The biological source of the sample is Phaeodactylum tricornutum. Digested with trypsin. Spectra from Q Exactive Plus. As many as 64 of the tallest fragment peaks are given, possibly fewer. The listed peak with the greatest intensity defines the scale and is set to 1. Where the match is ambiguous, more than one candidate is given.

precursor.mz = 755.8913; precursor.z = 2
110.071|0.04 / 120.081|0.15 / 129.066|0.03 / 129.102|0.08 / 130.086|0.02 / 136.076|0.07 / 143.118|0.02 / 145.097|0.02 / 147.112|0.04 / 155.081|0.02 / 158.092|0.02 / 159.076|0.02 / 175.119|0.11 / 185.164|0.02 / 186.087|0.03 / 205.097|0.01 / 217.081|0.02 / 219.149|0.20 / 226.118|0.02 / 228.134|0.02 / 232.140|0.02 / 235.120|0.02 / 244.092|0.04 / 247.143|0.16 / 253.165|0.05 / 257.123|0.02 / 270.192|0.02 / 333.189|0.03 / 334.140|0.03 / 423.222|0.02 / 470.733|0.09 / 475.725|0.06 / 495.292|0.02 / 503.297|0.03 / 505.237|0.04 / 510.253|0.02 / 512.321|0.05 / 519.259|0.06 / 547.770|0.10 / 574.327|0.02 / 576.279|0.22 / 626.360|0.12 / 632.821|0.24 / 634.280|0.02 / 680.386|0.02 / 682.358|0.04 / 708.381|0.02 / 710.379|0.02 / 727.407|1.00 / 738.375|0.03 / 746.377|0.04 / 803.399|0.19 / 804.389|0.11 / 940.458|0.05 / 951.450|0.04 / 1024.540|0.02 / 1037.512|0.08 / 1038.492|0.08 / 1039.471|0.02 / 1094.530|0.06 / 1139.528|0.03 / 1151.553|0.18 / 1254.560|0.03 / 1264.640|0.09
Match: FVIGGPHGD(cam)AGLTGR (confidence 0.75)
Annotated peaks:
imm. H: 110.071
imm. F: 120.081
internal AG: 129.066
internal GP: 155.081
y1-NH3: 158.092
internal TG: 159.076
y1: 175.119
a2: 219.149
internal IGG: 228.134
y2: 232.140
internal PH: 235.120
internal D(cam)A: 244.092
b2: 247.143
y3: 333.189
y9^2+: 470.733
y5: 503.297
y10-H2O^2+: 510.253
y10^2+: 519.259
y11^2+: 547.770
y6: 574.327
y12^2+: 576.279
y13^2+: 632.821
a7: 680.386
y14^2+: 682.358
b7: 708.381
y7: 746.377
y8: 803.399
y9: 940.458
y10: 1037.512
y11: 1094.530
y12: 1151.553
y13: 1264.640